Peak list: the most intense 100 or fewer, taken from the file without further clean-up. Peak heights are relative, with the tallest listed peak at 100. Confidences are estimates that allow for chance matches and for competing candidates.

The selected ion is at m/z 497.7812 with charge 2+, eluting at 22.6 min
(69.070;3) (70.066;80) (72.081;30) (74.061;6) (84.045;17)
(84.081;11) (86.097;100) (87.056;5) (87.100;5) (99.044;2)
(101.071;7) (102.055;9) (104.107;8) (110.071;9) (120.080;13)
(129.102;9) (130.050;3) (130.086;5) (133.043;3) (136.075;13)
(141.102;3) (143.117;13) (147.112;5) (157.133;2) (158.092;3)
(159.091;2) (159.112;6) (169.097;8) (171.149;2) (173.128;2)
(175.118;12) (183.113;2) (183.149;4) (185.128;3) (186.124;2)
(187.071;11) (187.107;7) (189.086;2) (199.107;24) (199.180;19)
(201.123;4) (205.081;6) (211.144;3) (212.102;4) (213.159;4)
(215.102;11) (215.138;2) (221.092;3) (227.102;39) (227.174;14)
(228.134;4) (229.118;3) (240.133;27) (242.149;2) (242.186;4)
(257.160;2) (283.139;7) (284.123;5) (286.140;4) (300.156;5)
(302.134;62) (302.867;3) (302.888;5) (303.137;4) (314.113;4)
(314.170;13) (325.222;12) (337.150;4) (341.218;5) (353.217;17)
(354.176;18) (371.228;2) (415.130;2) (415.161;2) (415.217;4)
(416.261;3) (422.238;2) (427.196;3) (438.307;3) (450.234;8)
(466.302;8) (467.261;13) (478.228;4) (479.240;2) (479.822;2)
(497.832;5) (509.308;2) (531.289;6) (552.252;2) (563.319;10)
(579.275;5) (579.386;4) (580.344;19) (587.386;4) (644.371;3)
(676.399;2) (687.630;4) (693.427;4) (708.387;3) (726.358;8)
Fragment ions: 86.10 = immonium L/I, 70.07 = immonium P, 302.13 = y3, 240.13 = int. PAA, 199.18 = a2, 580.34 = b6, 354.18 = int. NPAA, 84.05 = immonium E-H2O, 353.22 = int. PAAI, 227.17 = b2, 187.07 = y2-H2O, 563.32 = b6-NH3, 102.06 = immonium E, 283.14 = int. NPA, 205.08 = y2, 341.22 = b3, 87.10 = immonium L/I isotope, 87.06 = immonium N, 284.12 = y3-H2O, 415.22 = y4, 303.14 = y3 isotope, 693.43 = b7, 509.31 = b5, 676.40 = b7-NH3
Leading candidate: ILNPAAIPEG
How sure: 99%
Not ruled out: nothing close
Calculated mass: 993.5495 Da
Error: -1.7 ppm
Intensity explained: 49%
Backbone bonds with an ion: 6 of 9
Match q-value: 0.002
Cleavage: one end was not made by the enzyme
Stretches of unproven order: P4-A5, E9-G10

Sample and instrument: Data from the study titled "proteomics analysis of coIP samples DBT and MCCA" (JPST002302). Taxon: Mus musculus. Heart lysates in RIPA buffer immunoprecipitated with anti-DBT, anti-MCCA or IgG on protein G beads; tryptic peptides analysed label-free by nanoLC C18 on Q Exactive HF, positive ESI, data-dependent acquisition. The sample: treatment: anti-MCCA antibody pull-down. Cleavage enzyme: trypsin. Spectra were acquired by HCD fragmentation.